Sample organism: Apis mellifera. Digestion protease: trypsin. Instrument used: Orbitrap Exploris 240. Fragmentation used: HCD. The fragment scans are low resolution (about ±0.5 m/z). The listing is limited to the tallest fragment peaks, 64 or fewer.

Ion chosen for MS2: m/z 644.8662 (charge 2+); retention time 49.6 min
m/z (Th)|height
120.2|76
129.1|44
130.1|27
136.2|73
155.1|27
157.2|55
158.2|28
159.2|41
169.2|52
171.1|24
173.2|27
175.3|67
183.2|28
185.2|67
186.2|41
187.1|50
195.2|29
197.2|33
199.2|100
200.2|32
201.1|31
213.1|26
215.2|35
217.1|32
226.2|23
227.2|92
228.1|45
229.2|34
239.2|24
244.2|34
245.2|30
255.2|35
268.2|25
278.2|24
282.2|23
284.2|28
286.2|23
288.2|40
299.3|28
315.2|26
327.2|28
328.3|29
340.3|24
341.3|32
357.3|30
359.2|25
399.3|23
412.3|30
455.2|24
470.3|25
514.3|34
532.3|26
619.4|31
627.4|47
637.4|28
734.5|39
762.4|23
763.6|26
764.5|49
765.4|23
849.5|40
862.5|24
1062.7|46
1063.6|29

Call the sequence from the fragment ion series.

Taking the precursor at m/z 644.8662 with its charge of 2+, we get a neutral mass of 1287.718 Da.

Reading the y ions from the C-terminus, with water plus a proton (19.018) as the start:
y1 175.3: +156.3 = R
y2 288.2: +112.9 = L/I
y3 359.2: +71.0 = A
y5 619.4: +260.2 = a gap that fits E + M, or F + L/I, or L/I + M(+15.99), or P + Y (order open)
y6 734.5: +115.1 = D
y7 849.5: +115.0 = D
y9 1062.7: +213.2 = a gap that fits G + R, or N + V (order open)
Step from the last y ion to MH+: 226.0 = a gap that fits E + P, or L/I + L/I (order open)

b series, N-terminal end first, starting from the mass of a proton (1.007):
b2 227.2: +226.2 = a gap that fits E + P, or L/I + L/I (order open)
b3 341.3: +114.1 = N

Joining the ladders at b 341.3 and y 849.5: 98.9 = V

What the steps support is <gap 226.2>NVDD<gap 260.2>ALR; they leave the rest open. L stands for leucine or isoleucine, which have the same mass.

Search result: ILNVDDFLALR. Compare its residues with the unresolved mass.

226.2 Da is IL, whose residues add up to 226.168.
260.2 Da is FL, whose residues add up to 260.152.
The whole peptide comes to 1287.719 Da, against 1287.718 measured.

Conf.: very strong
Peak identities:
- imm(F), 120.2
- y(1)-H2O, 157.2
- y(1), 175.3
- a(2), 199.2
- b(2), 227.2
- y(2), 288.2
- b(3), 341.3
- y(3), 359.2
- a(4), 412.3
- y(5), 619.4
- y(6), 734.5
- y(7), 849.5
- y(9), 1062.7
- y(9) M+1, 1063.6